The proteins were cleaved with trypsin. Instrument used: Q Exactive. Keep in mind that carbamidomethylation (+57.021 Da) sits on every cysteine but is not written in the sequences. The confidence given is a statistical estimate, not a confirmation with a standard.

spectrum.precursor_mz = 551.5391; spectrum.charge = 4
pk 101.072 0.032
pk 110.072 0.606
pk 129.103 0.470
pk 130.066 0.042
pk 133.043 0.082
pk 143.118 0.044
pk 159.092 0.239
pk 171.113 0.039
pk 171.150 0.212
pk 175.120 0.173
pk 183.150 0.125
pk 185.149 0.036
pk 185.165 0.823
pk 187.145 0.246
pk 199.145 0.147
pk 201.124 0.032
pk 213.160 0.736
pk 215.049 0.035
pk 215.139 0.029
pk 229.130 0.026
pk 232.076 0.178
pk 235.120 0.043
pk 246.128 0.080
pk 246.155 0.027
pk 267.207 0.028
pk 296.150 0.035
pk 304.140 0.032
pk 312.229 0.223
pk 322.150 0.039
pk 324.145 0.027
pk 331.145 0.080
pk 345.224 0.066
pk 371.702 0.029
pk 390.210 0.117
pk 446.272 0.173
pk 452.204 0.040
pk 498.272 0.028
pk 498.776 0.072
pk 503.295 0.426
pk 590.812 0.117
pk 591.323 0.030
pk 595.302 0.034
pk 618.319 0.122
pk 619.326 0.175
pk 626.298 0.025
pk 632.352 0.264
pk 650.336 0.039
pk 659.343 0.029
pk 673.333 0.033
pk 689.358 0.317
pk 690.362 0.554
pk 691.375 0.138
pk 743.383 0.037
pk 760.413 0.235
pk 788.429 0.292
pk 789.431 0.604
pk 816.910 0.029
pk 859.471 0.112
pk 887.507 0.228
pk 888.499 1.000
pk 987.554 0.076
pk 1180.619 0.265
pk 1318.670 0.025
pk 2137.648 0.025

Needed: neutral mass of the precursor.
With 1.00728 as the proton mass, (m/z − 1.00728) × 4 = 2202.127 Da.

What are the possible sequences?
#1 KVACIGAWHPSHVQWTVAR - 99%

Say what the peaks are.
101.072	immonium Q
110.072	immonium H
133.043	immonium C(cam)
159.092	immonium W
175.120	y1
229.130	y2-NH3
246.155	y2
304.140	internal-HPS-H2O
322.150	internal-HPS
331.145	internal-VAC
345.224	y3
371.702	y6-H2O(2+)
446.272	y4
452.204	internal-GAWH
498.776	y8(2+)
590.812	y10(2+)
595.302	b11-H2O(2+)
632.352	y5
650.336	y11-H2O(2+)
659.343	y11(2+)
743.383	y6-NH3
760.413	y6
859.471	y7
1180.619	y10

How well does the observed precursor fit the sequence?
The calculated m/z is 551.5390, so the error is +0.2 ppm.

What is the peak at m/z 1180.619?
It is y10 at m/z 1180.619: the last 10 residues (PSHVQWTVAR), charge 1+.